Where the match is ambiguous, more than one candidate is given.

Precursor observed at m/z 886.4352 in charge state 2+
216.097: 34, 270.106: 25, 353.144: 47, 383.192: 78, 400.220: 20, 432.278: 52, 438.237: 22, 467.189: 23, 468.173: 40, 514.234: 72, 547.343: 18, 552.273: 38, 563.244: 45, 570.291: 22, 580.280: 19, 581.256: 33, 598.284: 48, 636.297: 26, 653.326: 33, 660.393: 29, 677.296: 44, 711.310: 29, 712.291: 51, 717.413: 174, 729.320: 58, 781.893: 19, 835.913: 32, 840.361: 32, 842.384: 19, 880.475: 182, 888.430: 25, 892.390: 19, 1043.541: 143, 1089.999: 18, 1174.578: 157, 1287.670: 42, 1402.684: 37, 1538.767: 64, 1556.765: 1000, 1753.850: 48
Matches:
  TNPGDLMYYGIDATIK (confidence 0.99)
Elemental formula: C79H122N18O26S; Calculated monoisotopic mass: 1770.8498 Da; Mass error: +3.4 ppm; Explained intensity: 87%; Bonds covered: 10 of 15; Protein's organism: Flavobacterium johnsoniae; Residues the ladder does not order: P3-G4, I11-D12, A13-K16
Matched peaks:
| m/z | ion |
|---|---|
| 432.278 | y4 |
| 660.393 | y6 |
| 717.413 | y7 |
| 880.475 | y8 |
| 1043.541 | y9 |
| 1174.578 | y10 |
| 1287.670 | y11 |
| 1402.684 | y12 |
| 1556.765 | y14 |
| 835.913 | y15^2+ |
| 216.097 | b2 |
| 598.284 | b6 |
| 729.320 | b7 |
| 892.390 | b8 |
| 1538.767 | y14-18 |
| 353.144 | b4-17 |
| 467.189 | b5-18 |
| 468.173 | b5-17 |
| 581.256 | b6-17 |
| 711.310 | b7-18 |
| 712.291 | b7-17 |
| 570.291 | a6 |
| 270.106 | internal PGD |
| 383.192 | internal PGDL |
| 514.234 | internal PGDLM |
| 677.296 | internal PGDLMY |

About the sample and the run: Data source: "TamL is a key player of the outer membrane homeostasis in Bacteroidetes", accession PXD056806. Sample source (organism): Flavobacterium johnsoniae. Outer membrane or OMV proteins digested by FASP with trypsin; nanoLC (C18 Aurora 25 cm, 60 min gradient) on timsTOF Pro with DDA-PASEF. Conditions of this sample: medium: CYE medium. Protein digestion was performed with trypsin. Which instrument? timsTOF Pro.